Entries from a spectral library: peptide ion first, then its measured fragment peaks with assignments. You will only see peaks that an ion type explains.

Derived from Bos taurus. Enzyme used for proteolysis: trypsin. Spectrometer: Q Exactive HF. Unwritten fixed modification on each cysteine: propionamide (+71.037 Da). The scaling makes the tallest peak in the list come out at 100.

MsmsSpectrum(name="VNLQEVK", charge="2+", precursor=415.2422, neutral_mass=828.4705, m_z=[72.081, 84.045, 84.081, 86.097, 101.071, 102.055, 129.102, 130.086, 147.113, 197.093, 214.119, 246.181, 327.204, 357.211, 503.282, 616.367, 713.379, 730.404], rel_int=[100, 9, 20, 50, 11, 5, 22, 5, 17, 4, 14, 7, 5, 5, 6, 13, 5, 7], label=["imm V", "imm E-18", "imm K-17", "imm L/I", "imm Q", "imm E", "y1-18", "y1-17", "y1", "b2-17", "b2", "y2", "b3", "y3-18", "y4", "y5", "y6-17", "y6"])
P(correct): 99%